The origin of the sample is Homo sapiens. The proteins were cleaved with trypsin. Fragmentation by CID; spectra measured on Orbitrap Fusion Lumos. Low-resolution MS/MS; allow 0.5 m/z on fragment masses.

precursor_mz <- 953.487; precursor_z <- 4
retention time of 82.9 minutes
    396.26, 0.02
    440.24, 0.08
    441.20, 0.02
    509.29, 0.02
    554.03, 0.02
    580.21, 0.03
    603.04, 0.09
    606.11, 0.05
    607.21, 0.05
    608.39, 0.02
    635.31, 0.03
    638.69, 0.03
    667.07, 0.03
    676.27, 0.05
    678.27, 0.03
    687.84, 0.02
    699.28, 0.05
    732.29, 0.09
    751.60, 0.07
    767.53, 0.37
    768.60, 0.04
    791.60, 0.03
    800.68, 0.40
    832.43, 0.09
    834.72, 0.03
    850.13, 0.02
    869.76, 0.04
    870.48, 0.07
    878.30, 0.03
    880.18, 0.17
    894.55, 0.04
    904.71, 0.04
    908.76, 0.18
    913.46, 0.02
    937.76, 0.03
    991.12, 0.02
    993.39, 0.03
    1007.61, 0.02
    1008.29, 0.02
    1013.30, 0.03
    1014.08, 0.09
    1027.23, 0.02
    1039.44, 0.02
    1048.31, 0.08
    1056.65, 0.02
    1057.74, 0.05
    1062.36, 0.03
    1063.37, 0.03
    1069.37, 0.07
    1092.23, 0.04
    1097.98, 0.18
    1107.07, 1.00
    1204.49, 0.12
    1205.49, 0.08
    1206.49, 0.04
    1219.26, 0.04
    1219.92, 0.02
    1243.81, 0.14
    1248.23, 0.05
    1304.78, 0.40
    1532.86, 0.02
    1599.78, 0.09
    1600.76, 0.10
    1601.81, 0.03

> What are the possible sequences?
* (+229.16)-VSGEEELHTGPPAPQGPLSVPQGLPTQSLAS(+79.97)PPAR: very strong

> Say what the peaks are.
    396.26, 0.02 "y7^2+"
    440.24, 0.08 "y4"
    441.20, 0.02 "y4 isotope"
    509.29, 0.02 "y5-H3PO4"
    554.03, 0.02 "?"
    580.21, 0.03 "y6-H3PO4"
    603.04, 0.09 "y11^2+"
    606.11, 0.05 "?"
    607.21, 0.05 "y5"
    608.39, 0.02 "y5 isotope"
    635.31, 0.03 "?"
    638.69, 0.03 "?"
    667.07, 0.03 "?"
    676.27, 0.05 "?"
    678.27, 0.03 "y6"
    687.84, 0.02 "?"
    699.28, 0.05 "?"
    732.29, 0.09 "b12^2+"
    751.60, 0.07 "?"
    767.53, 0.37 "b13^2+"
    768.60, 0.04 "?"
    791.60, 0.03 "?"
    800.68, 0.40 "y15^2+ or y16-H3PO4^2+"
    832.43, 0.09 "a6"
    834.72, 0.03 "?"
    850.13, 0.02 "?"
    869.76, 0.04 "?"
    870.48, 0.07 "?"
    878.30, 0.03 "y8"
    880.18, 0.17 "b15^2+"
    894.55, 0.04 "?"
    904.71, 0.04 "?"
    908.76, 0.18 "b16^2+"
    913.46, 0.02 "?"
    937.76, 0.03 "?"
    991.12, 0.02 "?"
    993.39, 0.03 "?"
    1007.61, 0.02 "?"
    1008.29, 0.02 "?"
    1013.30, 0.03 "?"
    1014.08, 0.09 "?"
    1027.23, 0.02 "?"
    1039.44, 0.02 "?"
    1048.31, 0.08 "b19-H2O^2+ or b19-NH3^2+"
    1056.65, 0.02 "?"
    1057.74, 0.05 "?"
    1062.36, 0.03 "?"
    1063.37, 0.03 "?"
    1069.37, 0.07 "?"
    1092.23, 0.04 "?"
    1097.98, 0.18 "b20-NH3^2+ or b20-H2O^2+"
    1107.07, 1.00 "b20^2+"
    1204.49, 0.12 "y11"
    1205.49, 0.08 "y11 isotope"
    1206.49, 0.04 "?"
    1219.26, 0.04 "b22^2+"
    1219.92, 0.02 "?"
    1243.81, 0.14 "?"
    1248.23, 0.05 "?"
    1304.78, 0.40 "?"
    1532.86, 0.02 "?"
    1599.78, 0.09 "y15"
    1600.76, 0.10 "?"
    1601.81, 0.03 "?"